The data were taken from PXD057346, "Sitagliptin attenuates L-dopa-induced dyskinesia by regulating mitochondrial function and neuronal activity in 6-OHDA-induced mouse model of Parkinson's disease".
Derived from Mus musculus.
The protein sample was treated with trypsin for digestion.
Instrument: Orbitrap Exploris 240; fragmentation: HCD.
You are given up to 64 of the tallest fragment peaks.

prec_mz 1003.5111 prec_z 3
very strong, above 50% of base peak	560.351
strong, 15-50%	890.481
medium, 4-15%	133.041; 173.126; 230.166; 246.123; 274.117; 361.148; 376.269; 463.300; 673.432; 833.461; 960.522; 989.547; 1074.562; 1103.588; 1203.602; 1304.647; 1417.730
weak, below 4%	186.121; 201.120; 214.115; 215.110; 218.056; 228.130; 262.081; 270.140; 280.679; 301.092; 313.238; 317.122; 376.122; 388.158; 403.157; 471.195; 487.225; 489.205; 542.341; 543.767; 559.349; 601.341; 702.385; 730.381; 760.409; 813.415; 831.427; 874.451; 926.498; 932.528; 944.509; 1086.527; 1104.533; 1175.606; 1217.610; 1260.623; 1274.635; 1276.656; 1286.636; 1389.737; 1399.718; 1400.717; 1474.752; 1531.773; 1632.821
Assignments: 376.27 [y1 +K(tmt)], 463.30 [y2 +S], 560.35 [y3 +P], 280.68 [y3(2+)], 673.43 [y4 +I], 833.46 [y5 +C(cam)], 890.48 [y6 +G], 989.55 [y7 +V], 1103.59 [y8 +N], 201.12 [b2 +TV], 361.15 [b3 +C(cam)], 960.52 [b6 +IEK(tmt)], 1074.56 [b7 +N], 1203.60 [b8 +E], 1304.65 [b9 +T], 1417.73 [b10 +L], 1474.75 [b11 +G], 1531.77 [b12 +G], 1632.82 [b13 +T], 542.34 [y3-H2O], 1286.64 [b9-H2O], 1399.72 [b10-H2O], 1400.72 [b10-NH3], 173.13 [a2], 932.53 [a6], 1175.61 [a8], 1276.66 [a9], 1389.74 [a10], 186.12 [int. NV-CO], 214.12 [int. NV], 218.06 [int. GC(cam)], 228.13 [int. LN], 246.12 [int. C(cam)I-CO], 262.08 [int. TC(cam)], 274.12 [int. C(cam)I], 317.12 [int. VGC(cam)], 376.12 [int. GGTC(cam)], 388.16 [int. C(cam)LN], 403.16 [int. C(cam)IE], 487.23 [int. C(cam)LNV], 489.21 [int. TC(cam)LN], 601.34 [int. EK(tmt)N], 702.39 [int. K(tmt)NET], 730.38 [int. EK(tmt)NE], 760.41 [int. C(cam)IEK(tmt)], 133.04 [immonium C(cam)], 230.17 [cleaved tag]
Top candidate: TVC(cam)IEK(tmt)NETLGGTC(cam)LNVGC(cam)IPSK(tmt), 99%
Molecular formula: C121[13C]8H220N32[15N]2O41S3
Theoretical neutral mass: 3007.5546 Da
Precursor mass error: -14.3 ppm
Intensity explained: 91%
Cleavages seen: 18 of 22
From protein: Dihydrolipoyl dehydrogenase, mitochondrial (Dld, O08749)
Precursor neutral mass: 3007.511 Da
Residues the ladder does not order: T1-V2, I4-K6, C14-L15